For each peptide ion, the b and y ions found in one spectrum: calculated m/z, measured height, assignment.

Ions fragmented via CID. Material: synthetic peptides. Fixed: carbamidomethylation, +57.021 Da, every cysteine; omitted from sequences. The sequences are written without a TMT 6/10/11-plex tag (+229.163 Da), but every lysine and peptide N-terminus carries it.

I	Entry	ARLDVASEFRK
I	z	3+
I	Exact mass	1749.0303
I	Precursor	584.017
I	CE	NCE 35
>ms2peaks
- 188.64 2 (y1++)
- 229.16 4 (b2++)
- 266.69 1 (y2++)
- 301.21 2 (b1)
- 340.23 100 (y3++)
- 343.21 29 (b4++)
- 376.28 31 (y1)
- 392.75 3 (b5++)
- 404.75 3 (y4++)
- 428.27 5 (b6++)
- 448.26 4 (y5++)
- 457.31 6 (b2)
- 471.78 2 (b7++)
- 483.78 4 (y6++)
- 532.38 18 (y2)
- 533.32 87 (y7++)
- 536.30 10 (b8++)
- 570.39 55 (b3)
- 590.83 3 (y8++)
- 609.84 3 (b9++)
- 647.37 11 (y9++)
- 679.45 9 (y3)
- 685.42 64 (b4)
- 687.89 17 (b10++)
- 725.42 4 (y10++)
- 784.49 2 (b5)
- 855.52 2 (b6)
- 895.52 1 (y5)
- 942.56 2 (b7)
- 966.56 1 (y6)
- 1065.63 3 (y7)
- 1071.60 29 (b8)
- 1218.67 1 (b9)
END

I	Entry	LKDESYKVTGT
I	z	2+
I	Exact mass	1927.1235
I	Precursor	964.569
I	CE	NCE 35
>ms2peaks
- 343.25 3 (b1)
- 700.51 10 (b2)
- 734.46 9 (y5)
- 776.47 100 (b7++)
- 793.45 12 (y10++)
- 815.54 74 (b3)
- 826.01 87 (b8++)
- 876.53 50 (b9++)
- 897.52 6 (y6)
- 905.04 46 (b10++)
- 944.58 10 (b4)
- 984.56 13 (y7)
- 1031.61 5 (b5)
- 1113.60 36 (y8)
- 1194.68 4 (b6)
- 1228.63 8 (y9)
- 1551.93 2 (b7)
- 1585.88 3 (y10)
END

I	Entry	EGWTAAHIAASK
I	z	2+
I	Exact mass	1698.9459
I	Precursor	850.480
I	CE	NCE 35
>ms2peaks
- 359.21 14 (b1)
- 376.28 22 (y1)
- 416.23 11 (b2)
- 463.31 36 (y2)
- 491.75 5 (b7++)
- 534.34 41 (y3)
- 548.29 3 (b8++)
- 549.83 1 (y9++)
- 583.81 5 (b9++)
- 602.31 38 (b3)
- 605.38 100 (y4)
- 619.33 4 (b10++)
- 662.85 2 (b11++)
- 671.38 10 (y11++)
- 703.36 34 (b4)
- 718.47 57 (y5)
- 774.40 82 (b5)
- 855.52 24 (y6)
- 926.56 36 (y7)
- 982.49 67 (b7)
- 997.60 31 (y8)
- 1095.58 43 (b8)
- 1098.65 33 (y9)
- 1166.62 28 (b9)
- 1237.65 17 (b10)
- 1284.73 5 (y10)
- 1324.68 5 (b11)
- 1341.75 16 (y11)
END

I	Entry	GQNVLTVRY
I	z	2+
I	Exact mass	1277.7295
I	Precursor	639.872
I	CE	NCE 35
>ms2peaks
- 287.19 8 (b1)
- 338.18 6 (y2)
- 375.73 1 (y6++)
- 415.25 11 (b2)
- 432.75 3 (y7++)
- 437.25 7 (y3)
- 529.29 32 (b3)
- 538.30 15 (y4)
- 549.34 100 (b8++)
- 628.36 51 (b4)
- 651.38 15 (y5)
- 741.45 58 (b5)
- 750.45 12 (y6)
- 842.49 45 (b6)
- 864.49 15 (y7)
- 941.56 24 (b7)
- 992.55 8 (y8)
END

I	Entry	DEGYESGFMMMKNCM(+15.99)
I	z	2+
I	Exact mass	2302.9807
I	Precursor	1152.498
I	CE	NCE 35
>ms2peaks
- 345.20 21 (b1)
- 440.13 2 (y3)
- 474.24 36 (b2)
- 531.26 18 (b3)
- 694.32 43 (b4)
- 797.38 15 (y4)
- 805.84 3 (y11++)
- 823.37 95 (b5)
- 910.40 43 (b6)
- 915.88 1 (y13++)
- 928.43 19 (y5)
- 932.94 100 (b12++)
- 967.42 29 (b7)
- 980.40 2 (y14++)
- 989.96 68 (b13++)
- 1059.47 20 (y6)
- 1069.97 67 (b14++)
- 1114.49 42 (b8)
- 1190.51 22 (y7)
- 1245.53 55 (b9)
- 1337.57 9 (y8)
- 1376.57 54 (b10)
- 1394.60 22 (y9)
- 1481.63 45 (y10)
- 1507.61 34 (b11)
- 1610.67 15 (y11)
- 1773.73 4 (y12)
- 1830.76 17 (y13)
- 1864.87 7 (b12)
- 1959.80 13 (y14)
- 1978.91 3 (b13)
END

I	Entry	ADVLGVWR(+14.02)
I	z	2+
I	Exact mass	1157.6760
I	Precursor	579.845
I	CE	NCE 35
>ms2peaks
- 189.13 16 (y1)
- 301.21 13 (b1)
- 375.21 5 (y2)
- 416.23 87 (b2)
- 474.28 2 (y3)
- 515.30 20 (b3)
- 531.30 15 (y4)
- 628.39 20 (b4)
- 644.39 18 (y5)
- 685.41 47 (b5)
- 743.46 91 (y6)
- 784.48 100 (b6)
- 858.48 26 (y7)
- 970.56 40 (b7)
END